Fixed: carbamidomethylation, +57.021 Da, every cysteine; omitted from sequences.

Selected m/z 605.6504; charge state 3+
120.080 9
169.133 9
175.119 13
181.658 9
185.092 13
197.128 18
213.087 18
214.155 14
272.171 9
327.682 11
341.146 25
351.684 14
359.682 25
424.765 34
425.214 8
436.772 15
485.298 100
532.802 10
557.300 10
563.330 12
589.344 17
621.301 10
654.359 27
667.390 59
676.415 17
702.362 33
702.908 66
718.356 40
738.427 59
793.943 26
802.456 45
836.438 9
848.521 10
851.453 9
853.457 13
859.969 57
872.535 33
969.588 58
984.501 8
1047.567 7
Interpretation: MGPIGNLLGMLPGAAQM(ox)K
Match probability: 0.60
Other candidates: something else (0.40)
Observed mass: 1813.929 Da
Ion assignments:
120.080 9 unknown
169.133 9 unknown
175.119 13 unknown
181.658 9 unknown
185.092 13 unknown
197.128 18 unknown
213.087 18 unknown
214.155 14 unknown
272.171 9 unknown
327.682 11 y7-CH4SO++
341.146 25 unknown
351.684 14 unknown
359.682 25 y7++
424.765 34 unknown
425.214 8 unknown
436.772 15 unknown
485.298 100 unknown
532.802 10 unknown
557.300 10 y6-CH4SO
563.330 12 unknown
589.344 17 unknown
621.301 10 y6
654.359 27 y7-CH4SO
667.390 59 unknown
676.415 17 unknown
702.362 33 unknown
702.908 66 unknown
718.356 40 y7
738.427 59 unknown
793.943 26 unknown
802.456 45 unknown
836.438 9 b9-NH3
848.521 10 unknown
851.453 9 unknown
853.457 13 b9
859.969 57 unknown
872.535 33 unknown
969.588 58 unknown
984.501 8 b10
1047.567 7 unknown
Further peaks fit a co-eluting peptide: QLPPVIAAVFR [z=2] - 175.119 (y1); 563.330 (y5); 676.415 (y6); 872.535 (y8); 969.588 (y9)

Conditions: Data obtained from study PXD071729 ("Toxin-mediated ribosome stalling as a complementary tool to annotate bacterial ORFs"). The origin of the sample is Mycobacterium tuberculosis H37Rv. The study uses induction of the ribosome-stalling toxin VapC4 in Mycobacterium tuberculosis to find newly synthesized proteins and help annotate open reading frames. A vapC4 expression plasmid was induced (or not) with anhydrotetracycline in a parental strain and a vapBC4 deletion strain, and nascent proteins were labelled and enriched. Proteins were subjected to digestion with trypsin. Acquisition instrument: Orbitrap Eclipse.